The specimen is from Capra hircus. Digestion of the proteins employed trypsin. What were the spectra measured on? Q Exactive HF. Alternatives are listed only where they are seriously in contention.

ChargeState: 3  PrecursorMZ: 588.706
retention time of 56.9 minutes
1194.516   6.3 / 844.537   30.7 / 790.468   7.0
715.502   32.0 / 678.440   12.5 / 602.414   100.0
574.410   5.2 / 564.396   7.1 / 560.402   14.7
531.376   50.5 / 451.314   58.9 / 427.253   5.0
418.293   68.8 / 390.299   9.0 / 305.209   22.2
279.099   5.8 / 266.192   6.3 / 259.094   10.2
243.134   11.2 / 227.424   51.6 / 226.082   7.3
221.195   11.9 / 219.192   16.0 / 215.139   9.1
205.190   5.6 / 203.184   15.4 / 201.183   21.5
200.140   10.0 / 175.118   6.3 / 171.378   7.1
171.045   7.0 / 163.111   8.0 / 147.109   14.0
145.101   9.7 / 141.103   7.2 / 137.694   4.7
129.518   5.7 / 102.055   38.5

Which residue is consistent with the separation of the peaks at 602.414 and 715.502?
They sit 113.088 apart, and that matches leucine or isoleucine (L/I) (residue mass 113.084).

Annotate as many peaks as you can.
102.06 Imm-E
215.14 internal IE-CO
243.13 internal IE
305.21 tag ion
390.30 a1
418.29 b1
427.25 internal LAIE
451.31 y1
531.38 b2
564.40 y2
602.41 b3
678.44 y3
715.50 b4
844.54 b5

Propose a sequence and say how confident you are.
(itraq8)-ILAIELENLK(itraq8) (secure, 99%)